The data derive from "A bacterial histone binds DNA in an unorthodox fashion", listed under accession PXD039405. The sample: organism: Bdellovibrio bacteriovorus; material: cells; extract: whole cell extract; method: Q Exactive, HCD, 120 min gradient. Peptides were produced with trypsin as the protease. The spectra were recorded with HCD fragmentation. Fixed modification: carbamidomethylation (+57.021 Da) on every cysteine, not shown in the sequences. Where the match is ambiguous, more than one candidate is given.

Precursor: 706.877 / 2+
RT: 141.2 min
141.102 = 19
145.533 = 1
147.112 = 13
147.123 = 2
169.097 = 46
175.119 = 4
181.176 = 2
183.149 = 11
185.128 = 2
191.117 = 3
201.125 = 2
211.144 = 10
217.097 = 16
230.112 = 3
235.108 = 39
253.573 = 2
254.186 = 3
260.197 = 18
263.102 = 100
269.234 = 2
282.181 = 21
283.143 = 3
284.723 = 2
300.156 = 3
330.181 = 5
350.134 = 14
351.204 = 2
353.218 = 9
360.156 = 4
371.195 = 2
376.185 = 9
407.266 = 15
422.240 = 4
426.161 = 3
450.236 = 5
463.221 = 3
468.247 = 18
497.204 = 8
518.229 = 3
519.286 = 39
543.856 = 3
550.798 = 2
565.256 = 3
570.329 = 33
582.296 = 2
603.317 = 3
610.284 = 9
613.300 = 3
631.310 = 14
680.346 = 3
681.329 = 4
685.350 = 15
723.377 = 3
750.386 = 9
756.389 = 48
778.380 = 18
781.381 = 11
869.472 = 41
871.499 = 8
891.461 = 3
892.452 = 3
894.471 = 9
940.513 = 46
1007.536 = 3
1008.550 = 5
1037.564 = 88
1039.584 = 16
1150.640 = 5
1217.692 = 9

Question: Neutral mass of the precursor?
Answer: Using (m/z − 1.00728) × 2, the mass is 1411.739 Da.

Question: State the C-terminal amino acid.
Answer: Lysine (K).

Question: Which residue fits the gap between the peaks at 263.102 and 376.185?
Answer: That is a gap of 113.083, so it matches leucine or isoleucine (L/I) (residue mass 113.084).

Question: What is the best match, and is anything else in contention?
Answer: {"FDLPAIADYFLK": 0.99}

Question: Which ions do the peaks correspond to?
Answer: 141.102 [internal PA-CO]; 147.112 [y1]; 169.097 [internal PA]; 183.149 [internal LP-CO]; 185.128 [internal AI]; 211.144 [internal LP]; 235.108 [a2]; 260.197 [y2]; 263.102 [b2]; 282.181 [internal LPA]; 300.156 [internal IAD]; 350.134 [internal ADY]; 353.218 [internal PAIA]; 371.195 [internal AIAD]; 376.185 [b3]; 407.266 [y3]; 463.221 [internal IADY]; 468.247 [internal PAIAD]; 497.204 [internal ADYF]; 519.286 [y9 2+]; 570.329 [y4]; 631.310 [internal PAIADY]; 685.350 [y5]; 756.389 [y6]; 869.472 [y7]; 940.513 [y8]; 1037.564 [y9]; 1150.640 [y10]